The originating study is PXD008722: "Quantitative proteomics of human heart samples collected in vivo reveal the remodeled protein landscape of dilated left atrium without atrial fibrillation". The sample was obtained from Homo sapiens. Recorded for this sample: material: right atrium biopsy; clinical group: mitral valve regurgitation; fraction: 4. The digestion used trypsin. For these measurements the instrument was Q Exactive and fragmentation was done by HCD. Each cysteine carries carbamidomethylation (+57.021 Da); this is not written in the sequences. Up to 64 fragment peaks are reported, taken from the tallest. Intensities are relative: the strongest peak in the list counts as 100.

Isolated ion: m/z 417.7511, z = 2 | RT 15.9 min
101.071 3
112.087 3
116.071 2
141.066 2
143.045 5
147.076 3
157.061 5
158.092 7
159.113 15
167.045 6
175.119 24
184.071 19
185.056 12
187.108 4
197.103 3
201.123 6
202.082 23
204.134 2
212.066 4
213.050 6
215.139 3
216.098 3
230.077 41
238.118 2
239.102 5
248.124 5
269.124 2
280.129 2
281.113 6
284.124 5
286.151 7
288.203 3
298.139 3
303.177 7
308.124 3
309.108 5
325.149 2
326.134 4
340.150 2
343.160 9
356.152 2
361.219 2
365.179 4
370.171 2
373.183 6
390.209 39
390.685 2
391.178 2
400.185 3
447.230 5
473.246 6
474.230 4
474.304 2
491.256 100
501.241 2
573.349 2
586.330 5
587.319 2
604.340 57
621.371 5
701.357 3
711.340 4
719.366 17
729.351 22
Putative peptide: GRFIVSR [0.98]
Chemical formula: C37H63N13O9; Calculated mass: 833.4872 Da; Error: +0.6 ppm; Share of listed intensity explained: 18%; Observed mass: 833.488 Da; Residues whose order the peaks leave open: G1-R2
Peak identities:
101.071 3 none
112.087 3 Imm-R-NH3
116.071 2 none
141.066 2 none
143.045 5 none
147.076 3 none
157.061 5 none
158.092 7 y1-NH3+
159.113 15 none
167.045 6 none
175.119 24 y1+
184.071 19 none
185.056 12 none
187.108 4 none
197.103 3 b2-NH3+
201.123 6 none
202.082 23 none
204.134 2 none
212.066 4 none
213.050 6 none
215.139 3 none
216.098 3 none
230.077 41 none
238.118 2 none
239.102 5 none
248.124 5 none
269.124 2 none
280.129 2 none
281.113 6 none
284.124 5 none
286.151 7 none
288.203 3 none
298.139 3 none
303.177 7 none
308.124 3 none
309.108 5 none
325.149 2 none
326.134 4 none
340.150 2 none
343.160 9 none
356.152 2 none
361.219 2 y3+
365.179 4 none
370.171 2 none
373.183 6 none
390.209 39 none
390.685 2 none
391.178 2 none
400.185 3 none
447.230 5 none
473.246 6 none
474.230 4 none
474.304 2 y4+
491.256 100 none
501.241 2 none
573.349 2 b5+
586.330 5 none
587.319 2 none
604.340 57 y5-NH3+
621.371 5 y5+
701.357 3 none
711.340 4 none
719.366 17 none
729.351 22 none